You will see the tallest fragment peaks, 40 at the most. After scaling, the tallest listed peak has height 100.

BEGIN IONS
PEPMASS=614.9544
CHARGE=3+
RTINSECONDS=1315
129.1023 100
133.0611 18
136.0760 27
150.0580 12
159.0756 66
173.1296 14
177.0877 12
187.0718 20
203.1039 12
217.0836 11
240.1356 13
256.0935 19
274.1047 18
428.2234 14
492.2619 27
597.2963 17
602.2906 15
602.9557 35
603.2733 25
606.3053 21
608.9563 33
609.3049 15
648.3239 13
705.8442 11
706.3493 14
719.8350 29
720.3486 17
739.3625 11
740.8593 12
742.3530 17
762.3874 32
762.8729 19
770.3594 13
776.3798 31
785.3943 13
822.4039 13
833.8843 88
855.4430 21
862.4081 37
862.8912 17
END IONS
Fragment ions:
177.0877  y2 +GT
187.0718  b2 +DA
719.8350  b13++
776.3798  b14++ +L
833.8843  b15++ +D
862.4081  b16++ +G
274.1047  y3-H2O
705.8442  y13-H2O++
770.3594  y14-H2O++
159.0756  a2
608.9563  precursor-H2O+++
217.0836  int(ES)
136.0760  imm. Y
706.3493  y13-H2O++ isotope
Ranking:
- DAVESRYSRTEGSLDGT | 90%
Chemical formula: C74H119N23O32
Mass error: +1.2 ppm
Intensity explained: 43%
Backbone bonds with an ion: 5 of 16
Protein: Platelet endothelial cell adhesion molecule (PECAM1, P16284)
Location: 722-738
Protein's organism: Homo sapiens
Observed mass: 1841.841 Da

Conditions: Sample organism: Homo sapiens. Digestion protocol: none (no protease). Acquired on Q Exactive HF.